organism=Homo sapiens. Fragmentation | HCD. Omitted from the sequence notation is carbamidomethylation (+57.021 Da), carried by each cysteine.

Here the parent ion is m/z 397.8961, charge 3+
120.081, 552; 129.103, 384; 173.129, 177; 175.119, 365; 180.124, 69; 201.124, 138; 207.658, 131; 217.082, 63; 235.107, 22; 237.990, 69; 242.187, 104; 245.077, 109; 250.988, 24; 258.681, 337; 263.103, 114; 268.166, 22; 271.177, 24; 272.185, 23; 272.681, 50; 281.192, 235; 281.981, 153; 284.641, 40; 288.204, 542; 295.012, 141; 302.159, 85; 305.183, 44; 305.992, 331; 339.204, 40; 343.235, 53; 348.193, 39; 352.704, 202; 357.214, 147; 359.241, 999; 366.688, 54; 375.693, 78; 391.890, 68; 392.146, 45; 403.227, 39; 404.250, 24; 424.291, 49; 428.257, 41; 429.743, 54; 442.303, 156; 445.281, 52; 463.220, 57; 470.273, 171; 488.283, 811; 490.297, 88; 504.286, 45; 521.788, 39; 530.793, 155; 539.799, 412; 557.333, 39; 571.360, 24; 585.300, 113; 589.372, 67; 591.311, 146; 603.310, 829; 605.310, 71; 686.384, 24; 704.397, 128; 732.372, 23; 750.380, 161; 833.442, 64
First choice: LKTVFDEAIR (prob. 0.99)
Molecular formula: C54H90N14O16; Precursor mass error: +0.5 ppm; Backbone bonds with an ion: 9 of 9; Measured neutral mass: 1190.666 Da; Order taken from the database: none
Assigned peaks: Imm-F (120.08), int TV-28 (173.13), y1 (175.12), y3^2 (180.12), int TV (201.12), int DE-28 (217.08), int FD-28 (235.11), b2 (242.19), int DE (245.08), int FD (263.10), y2-17 (271.18), y2 (288.20), y5^2 (302.16), b3 (343.24), int TVF (348.19), b6^2 (352.70), y3 (359.24), y6-18^2 (366.69), y6^2 (375.69), prec-18^3 (391.89), int FDE (392.15), b4-18 (424.29), b4 (442.30), int TVFD (463.22), y4-18 (470.27), y4 (488.28), y9-18^2 (530.79), y9^2 (539.80), b5-18 (571.36), y5-18 (585.30), b5 (589.37), y5 (603.31), b6-18 (686.38), b6 (704.40), y6-18 (732.37), y6 (750.38), b7 (833.44)